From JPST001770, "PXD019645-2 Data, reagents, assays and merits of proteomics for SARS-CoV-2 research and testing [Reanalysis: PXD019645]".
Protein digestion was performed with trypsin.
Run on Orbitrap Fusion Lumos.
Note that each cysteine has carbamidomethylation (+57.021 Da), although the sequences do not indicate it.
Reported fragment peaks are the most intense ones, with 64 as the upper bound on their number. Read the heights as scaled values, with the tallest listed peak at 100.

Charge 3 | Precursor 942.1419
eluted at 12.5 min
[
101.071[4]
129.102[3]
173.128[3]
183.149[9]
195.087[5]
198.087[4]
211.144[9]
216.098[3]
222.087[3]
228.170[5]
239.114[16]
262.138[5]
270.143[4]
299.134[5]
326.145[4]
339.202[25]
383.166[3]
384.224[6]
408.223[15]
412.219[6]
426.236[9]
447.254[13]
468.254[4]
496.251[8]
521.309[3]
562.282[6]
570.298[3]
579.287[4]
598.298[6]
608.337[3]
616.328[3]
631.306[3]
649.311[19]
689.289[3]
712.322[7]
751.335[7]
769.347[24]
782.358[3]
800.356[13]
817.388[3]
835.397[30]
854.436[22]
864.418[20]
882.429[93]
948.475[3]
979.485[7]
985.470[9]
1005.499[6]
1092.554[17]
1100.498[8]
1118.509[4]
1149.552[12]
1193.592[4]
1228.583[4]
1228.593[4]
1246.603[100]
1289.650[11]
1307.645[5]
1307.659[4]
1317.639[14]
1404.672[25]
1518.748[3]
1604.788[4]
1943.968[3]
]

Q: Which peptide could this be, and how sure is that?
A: THSGLTDGIPLQSISAPGSGIWSDGKDK
Certainty: 99%

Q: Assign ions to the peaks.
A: y12 (1246.60), b9 (882.43), y7 (835.40), y14 (1404.67), int. PLQ (339.20), b8 (769.35), a9 (854.44), b9-H2O (864.42), y6 (649.31), b2 (239.11), y13 (1317.64), y4 (447.25), y11 (1149.55), b13-H2O (1289.65), int. PLQS (426.24), int. IP-CO (183.15), int. IP (211.14), b5 (496.25), b10 (979.49), b7 (712.32), b8-H2O (751.34), int. PGSGIW (598.30), y5 (562.28), y9 (1005.50), int. PGSGI (412.22), y2 (262.14), int. PGSG (299.13), b3 (326.15), a5 (468.25), Imm-Q (101.07), b6-H2O (579.29), int. QS-H2O (198.09), b13 (1307.66), y12-H2O (1228.59), y16 (1604.79), y6-H2O (631.31), int. QS (216.10), y1-H2O (129.10), y8 (948.48), y7-H2O (817.39), b4 (383.17)